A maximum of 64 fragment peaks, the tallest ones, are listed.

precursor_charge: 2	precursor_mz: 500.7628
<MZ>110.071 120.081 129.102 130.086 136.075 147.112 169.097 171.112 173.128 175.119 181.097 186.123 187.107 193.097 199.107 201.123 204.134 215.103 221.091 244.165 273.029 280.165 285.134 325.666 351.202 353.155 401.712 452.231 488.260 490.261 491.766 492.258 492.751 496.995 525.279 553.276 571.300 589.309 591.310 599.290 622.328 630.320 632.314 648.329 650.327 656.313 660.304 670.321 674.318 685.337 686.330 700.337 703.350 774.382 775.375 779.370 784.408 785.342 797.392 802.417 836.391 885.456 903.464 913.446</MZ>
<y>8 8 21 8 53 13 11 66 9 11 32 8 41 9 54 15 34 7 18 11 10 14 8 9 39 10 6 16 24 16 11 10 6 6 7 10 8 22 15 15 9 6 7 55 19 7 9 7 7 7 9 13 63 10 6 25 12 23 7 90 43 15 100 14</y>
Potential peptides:
- PTVNTHFGK (firm)
Modifications: none
Formula: C45H69N13O13
Protein match: Neuroligin-3 (NLGN3, Q9NZ94)
Organism: Homo sapiens
Precursor neutral mass: 999.511 Da
What each peak is: {"110.071": "H immonium", "120.081": "F immonium", "129.102": "y1-H2O", "130.086": "y1-NH3", "147.112": "y1", "171.112": "a2", "173.128": "internal TV-CO", "181.097": "b2-H2O", "186.123": "y2-H2O", "187.107": "y2-NH3", "199.107": "b2", "201.123": "internal TV", "204.134": "y2", "280.165": "b3-H2O", "285.134": "internal HF", "325.666": "b6^2", "351.202": "y3", "353.155": "internal NTH", "401.712": "y7^2", "488.260": "y4", "571.300": "y5-H2O", "589.309": "y5", "622.328": "a6", "632.314": "b6-H2O", "650.327": "b6", "685.337": "y6-H2O", "686.330": "y6-NH3", "703.350": "y6", "784.408": "y7-H2O", "797.392": "b7", "802.417": "y7", "885.456": "y8-H2O", "903.464": "y8"}

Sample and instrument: Species of origin: Homo sapiens. For these spectra the fragmentation method was HCD.